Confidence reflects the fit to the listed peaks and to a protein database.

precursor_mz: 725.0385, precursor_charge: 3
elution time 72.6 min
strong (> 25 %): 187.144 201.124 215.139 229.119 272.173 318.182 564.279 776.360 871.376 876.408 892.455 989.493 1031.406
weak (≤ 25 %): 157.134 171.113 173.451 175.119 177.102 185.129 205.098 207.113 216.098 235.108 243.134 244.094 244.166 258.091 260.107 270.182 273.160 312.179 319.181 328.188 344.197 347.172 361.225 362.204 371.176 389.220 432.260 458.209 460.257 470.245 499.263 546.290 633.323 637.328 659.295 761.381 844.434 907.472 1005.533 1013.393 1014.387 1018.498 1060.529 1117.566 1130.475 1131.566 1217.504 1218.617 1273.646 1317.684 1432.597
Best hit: VEVASPC[Carbamidomethyl]LVTVNKPN[Deamidated]YEPR
Match confidence: 0.70
Also possible: VEVASPC[Carbamidomethyl]IVTVNKPN[Deamidated]YEPR - 0.30
The I/L forms fit the peaks equally well.
Ion assignments, taking the likeliest candidate: y1 at 175.119, y2 at 272.173, y4 at 564.279, y6 at 776.360, y8 at 1018.498, y9 at 1117.566, y10 at 1218.617, y11 at 1317.684, y14²⁺ at 844.434, b2 at 229.119, b3 at 328.188, a2 at 201.124, int PC[Carbamidomethyl]L at 371.176, int SPC[Carbamidomethyl]L at 458.209, int PC[Carbamidomethyl]LV at 470.245

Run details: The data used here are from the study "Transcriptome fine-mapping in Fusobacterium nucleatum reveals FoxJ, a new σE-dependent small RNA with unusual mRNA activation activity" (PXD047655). The sample originates from Fusobacterium nucleatum subsp. nucleatum ATCC 23726. Sample details: strain: ATCC 23726; material: cells; genome: NZ_CP028109.1. Proteins were cut into peptides with trypsin. The instrument was Orbitrap Fusion, and the fragmentation method was HCD.